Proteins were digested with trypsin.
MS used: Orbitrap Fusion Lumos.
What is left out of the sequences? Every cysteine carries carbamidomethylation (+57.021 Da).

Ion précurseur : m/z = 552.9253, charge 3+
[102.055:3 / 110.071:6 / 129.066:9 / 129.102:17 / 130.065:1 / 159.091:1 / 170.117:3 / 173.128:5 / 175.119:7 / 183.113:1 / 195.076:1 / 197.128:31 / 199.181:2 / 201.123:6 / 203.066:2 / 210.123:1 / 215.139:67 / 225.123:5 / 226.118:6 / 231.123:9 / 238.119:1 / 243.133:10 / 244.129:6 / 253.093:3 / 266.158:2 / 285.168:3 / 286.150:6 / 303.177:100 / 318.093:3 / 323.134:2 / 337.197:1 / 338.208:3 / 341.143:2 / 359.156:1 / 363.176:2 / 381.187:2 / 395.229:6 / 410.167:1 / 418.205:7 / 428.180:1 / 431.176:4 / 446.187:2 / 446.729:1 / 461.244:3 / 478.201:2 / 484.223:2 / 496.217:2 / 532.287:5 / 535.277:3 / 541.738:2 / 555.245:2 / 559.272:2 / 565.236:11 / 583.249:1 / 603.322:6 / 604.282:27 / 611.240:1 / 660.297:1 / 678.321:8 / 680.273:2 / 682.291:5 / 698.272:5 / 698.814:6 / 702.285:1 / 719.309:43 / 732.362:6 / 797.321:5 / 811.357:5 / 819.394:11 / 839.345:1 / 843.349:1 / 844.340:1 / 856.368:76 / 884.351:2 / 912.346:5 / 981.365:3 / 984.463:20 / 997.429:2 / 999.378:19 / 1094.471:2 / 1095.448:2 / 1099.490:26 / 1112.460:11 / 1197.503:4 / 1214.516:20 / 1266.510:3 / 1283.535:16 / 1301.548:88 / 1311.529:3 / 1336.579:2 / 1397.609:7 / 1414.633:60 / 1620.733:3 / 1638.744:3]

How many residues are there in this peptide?
13 residues long.

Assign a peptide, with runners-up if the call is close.
EILSDDKHDWDQR
Estimated confidence: firm, 99%

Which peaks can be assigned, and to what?
a(1) at 102.055, imm H at 110.071, imm W at 159.091, int(LS-CO) at 173.128, y(1) at 175.119, int(LS-H2O) at 183.113, int(LS) at 201.123, int(SD) at 203.066, a(2) at 215.139, b(2)-H2O at 225.123, b(2) at 243.133, int(DK) at 244.129, int(HD) at 253.093, y(2)-H2O at 285.168, y(2)-NH3 at 286.150, y(2) at 303.177, int(SDD) at 318.093, b(3)-H2O at 338.208, int(DDK) at 359.156, int(DKH) at 381.187, y(3) at 418.205, int(LSDD) at 431.176, int(SDDK) at 446.187, y(7)-NH3²⁺ at 484.223, int(DDKH) at 496.217, y(8)-NH3²⁺ at 541.738, y(4) at 604.282, y(11)-H2O²⁺ at 698.814, y(5)-NH3 at 702.285, y(5) at 719.309, y(6)-NH3 at 839.345, y(6) at 856.368, y(7) at 984.463, y(8) at 1099.490, y(9) at 1214.516, y(10)-H2O at 1283.535, y(10) at 1301.548, b(11)-H2O at 1336.579, y(11)-NH3 at 1397.609, y(11) at 1414.633

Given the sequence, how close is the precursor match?
Error in ppm: +0.1 (calculated m/z 552.9253).